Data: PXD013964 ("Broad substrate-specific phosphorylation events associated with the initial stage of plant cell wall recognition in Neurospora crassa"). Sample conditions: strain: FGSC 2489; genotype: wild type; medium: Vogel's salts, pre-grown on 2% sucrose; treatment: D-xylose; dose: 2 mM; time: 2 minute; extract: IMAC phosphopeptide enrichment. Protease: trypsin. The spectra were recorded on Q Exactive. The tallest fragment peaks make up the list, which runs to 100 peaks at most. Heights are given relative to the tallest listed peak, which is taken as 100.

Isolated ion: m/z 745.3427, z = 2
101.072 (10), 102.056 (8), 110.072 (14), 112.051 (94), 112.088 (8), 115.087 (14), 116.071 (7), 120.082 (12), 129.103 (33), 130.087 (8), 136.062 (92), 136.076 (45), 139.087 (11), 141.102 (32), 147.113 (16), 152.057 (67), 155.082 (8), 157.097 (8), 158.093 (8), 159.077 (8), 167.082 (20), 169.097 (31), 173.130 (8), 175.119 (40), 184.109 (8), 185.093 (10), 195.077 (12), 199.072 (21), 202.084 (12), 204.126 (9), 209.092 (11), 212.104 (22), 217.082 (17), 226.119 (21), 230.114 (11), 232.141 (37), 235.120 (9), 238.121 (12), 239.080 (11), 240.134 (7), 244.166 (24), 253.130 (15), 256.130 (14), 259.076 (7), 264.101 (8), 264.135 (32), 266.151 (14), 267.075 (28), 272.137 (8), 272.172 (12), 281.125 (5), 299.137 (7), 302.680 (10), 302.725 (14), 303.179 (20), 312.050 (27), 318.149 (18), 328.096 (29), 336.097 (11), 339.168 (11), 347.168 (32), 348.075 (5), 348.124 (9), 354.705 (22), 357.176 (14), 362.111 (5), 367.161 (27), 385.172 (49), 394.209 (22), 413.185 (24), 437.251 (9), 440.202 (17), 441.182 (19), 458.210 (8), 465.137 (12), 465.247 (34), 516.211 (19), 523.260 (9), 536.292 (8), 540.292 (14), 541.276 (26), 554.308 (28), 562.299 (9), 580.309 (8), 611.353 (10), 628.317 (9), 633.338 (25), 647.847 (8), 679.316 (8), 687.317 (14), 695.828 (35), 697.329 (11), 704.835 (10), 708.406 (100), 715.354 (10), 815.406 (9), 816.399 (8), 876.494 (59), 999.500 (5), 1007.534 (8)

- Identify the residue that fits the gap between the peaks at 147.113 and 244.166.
  That is a gap of 97.053, so it matches proline (P) (residue mass 97.053).

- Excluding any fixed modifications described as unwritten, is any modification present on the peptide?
  Yes (phosphorylation on S1).

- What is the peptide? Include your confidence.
  - S(ph)VSEMPAPPAQAPK | 0.98

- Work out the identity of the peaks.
  y7 708.41
y9 876.49
b4-H3PO4 385.17
internal-PPAQA 465.25
y1-H2O 129.10
b2-H3PO4 169.10
b2 267.08
y2 244.17
y7^2+ 354.71
internal-PPAQ 394.21
b5-H3PO4 516.21
y1 147.11
internal-PAP 266.15
b3-H3PO4 256.13
b4-H2O 465.14
a2 239.08
b3-H2O 336.10
Q immonium 101.07
y6 611.35
internal-PAPPAQ 562.30
internal-SEM 348.12
E immonium 102.06
y10 1007.53
y1-NH3 130.09

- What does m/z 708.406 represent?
  The ion at m/z 708.406 is y7, corresponding to the last 7 residues (PPAQAPK), charge 1+.

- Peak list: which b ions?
  b2.

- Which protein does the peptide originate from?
  Uncharacterized protein (NCU02526, Q7SHT7), residues 188 to 201.

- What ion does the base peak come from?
  m/z 708.406 corresponds to y7, i.e. the last 7 residues (PPAQAPK), charge 1+.